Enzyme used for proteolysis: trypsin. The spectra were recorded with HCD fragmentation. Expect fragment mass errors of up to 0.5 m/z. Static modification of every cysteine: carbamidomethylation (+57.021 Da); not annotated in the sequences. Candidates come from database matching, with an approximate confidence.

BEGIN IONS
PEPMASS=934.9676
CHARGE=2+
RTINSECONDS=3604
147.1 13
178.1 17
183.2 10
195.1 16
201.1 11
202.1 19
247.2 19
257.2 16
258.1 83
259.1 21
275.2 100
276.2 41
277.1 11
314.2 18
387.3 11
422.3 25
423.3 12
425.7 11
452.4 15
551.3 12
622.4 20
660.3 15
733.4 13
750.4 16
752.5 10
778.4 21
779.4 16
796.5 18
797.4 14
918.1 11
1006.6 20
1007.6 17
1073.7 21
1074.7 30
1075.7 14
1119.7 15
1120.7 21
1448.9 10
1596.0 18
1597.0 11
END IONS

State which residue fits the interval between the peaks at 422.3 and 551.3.
For a gap of 129.0, the match is glutamate (E), with residue mass 129.0.

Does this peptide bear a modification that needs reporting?
Negative.

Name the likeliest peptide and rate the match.
HHGSEFTPLLQAEFQK (99%)

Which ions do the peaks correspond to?
275.2  y2 or b2
258.1  y2-NH3 or b2-NH3
422.3  y3
1073.7  y9
778.4  b7-H2O
622.4  y5
1006.6  b9
247.2  a2
314.2  b3-H2O
796.5  b7
750.4  y6
257.2  b2-H2O or y2-H2O
1119.7  b10
147.1  y1
733.4  y6-NH3
551.3  y4

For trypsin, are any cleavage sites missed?
No.